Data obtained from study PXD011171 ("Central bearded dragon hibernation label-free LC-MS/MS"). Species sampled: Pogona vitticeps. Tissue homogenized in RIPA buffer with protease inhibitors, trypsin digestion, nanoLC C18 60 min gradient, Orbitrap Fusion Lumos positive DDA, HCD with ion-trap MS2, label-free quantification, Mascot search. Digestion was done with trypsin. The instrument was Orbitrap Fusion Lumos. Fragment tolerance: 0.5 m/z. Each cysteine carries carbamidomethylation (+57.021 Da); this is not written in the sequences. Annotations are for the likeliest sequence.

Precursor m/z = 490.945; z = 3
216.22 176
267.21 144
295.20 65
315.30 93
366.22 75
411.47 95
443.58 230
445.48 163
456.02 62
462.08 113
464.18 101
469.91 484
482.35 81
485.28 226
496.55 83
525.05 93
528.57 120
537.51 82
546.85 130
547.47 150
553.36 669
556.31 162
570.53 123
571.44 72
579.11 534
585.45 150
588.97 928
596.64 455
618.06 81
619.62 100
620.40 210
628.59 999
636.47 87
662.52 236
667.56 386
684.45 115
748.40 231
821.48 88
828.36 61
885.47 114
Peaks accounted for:
y5 620.40
y6 748.40
y7 885.47
y7++ 443.58
y9++ 528.57
y10++ 579.11
y11++ 628.59
b2 216.22
b3 315.30
y12-H2O+++ 456.02
b9++ or y12+++ 462.08
precursor-H2O+++ 485.28
Assignment: SKVTAVHKANIM(+15.99)R
How sure: secure
Modified residues: oxidation on M12; Formula: C62H111N21O18S; Bond coverage: 6 of 12; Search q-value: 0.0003; From protein: Isocitrate dehydrogenase [NAD] subunit, mitochondrial (IDH3A, A0A6J0T351); Protein positions: 192-204; Order taken from the database: S1-K2, A5-V6, A9-R13